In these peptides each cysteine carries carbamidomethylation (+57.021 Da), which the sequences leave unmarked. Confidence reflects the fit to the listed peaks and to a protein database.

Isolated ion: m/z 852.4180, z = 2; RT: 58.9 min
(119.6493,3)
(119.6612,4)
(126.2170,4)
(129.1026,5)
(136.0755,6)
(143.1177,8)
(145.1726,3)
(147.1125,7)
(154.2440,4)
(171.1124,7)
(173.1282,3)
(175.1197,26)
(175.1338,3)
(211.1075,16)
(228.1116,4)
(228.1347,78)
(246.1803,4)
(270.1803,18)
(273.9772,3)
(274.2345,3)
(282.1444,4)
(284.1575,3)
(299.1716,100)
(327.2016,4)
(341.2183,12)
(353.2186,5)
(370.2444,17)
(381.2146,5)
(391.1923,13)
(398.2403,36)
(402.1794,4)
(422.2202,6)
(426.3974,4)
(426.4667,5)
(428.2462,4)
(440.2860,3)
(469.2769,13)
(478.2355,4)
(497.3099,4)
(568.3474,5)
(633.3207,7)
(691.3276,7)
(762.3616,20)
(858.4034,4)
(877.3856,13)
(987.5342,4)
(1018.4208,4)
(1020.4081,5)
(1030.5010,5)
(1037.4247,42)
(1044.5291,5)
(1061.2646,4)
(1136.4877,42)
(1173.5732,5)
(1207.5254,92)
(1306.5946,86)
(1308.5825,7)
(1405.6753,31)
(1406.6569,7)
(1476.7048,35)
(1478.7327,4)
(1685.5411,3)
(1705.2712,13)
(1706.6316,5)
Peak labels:
y1	175.1197
y3	391.1923
y5	633.3207
y6	762.3616
y7	877.3856
y8	1037.4247
y9	1136.4877
y10	1207.5254
y11	1306.5946
y12	1405.6753
y13	1476.7048
b2	228.1347
b3	299.1716
b4	398.2403
b5	497.3099
b6	568.3474
y8-NH3	1020.4081
b2-NH3	211.1075
b3-NH3	282.1444
b4-NH3	381.2146
a4	370.2444
AV-CO internal	143.1177
AV internal	171.1124
AVV internal	270.1803
AVVA internal	341.2183
Assignment: VQAVVAVCDELESER, probability 99%
Elemental formula: C70H118N20O27S; Monoisotopic mass: 1702.8196 Da; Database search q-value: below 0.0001; From protein: Spectrin beta chain (beta-Spec, Q00963); Measured neutral mass: 1702.821 Da; Order taken from the database: V1-Q2, L11-E12, S13-E14

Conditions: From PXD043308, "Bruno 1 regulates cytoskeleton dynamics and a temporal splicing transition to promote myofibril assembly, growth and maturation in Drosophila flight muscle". Organism(s): Drosophila melanogaster. Dissected flight muscle (30 flies per sample) processed with iST kit (trypsin); peptides separated on 25 cm C18 nanoLC column, 100 min gradient; Q Exactive HF, data-dependent top-10 acquisition, label-free. Recorded for this sample: material: flight muscle. Cleavage enzyme: trypsin. The peptide ions were fragmented by HCD; the mass spectrometer was Q Exactive HF.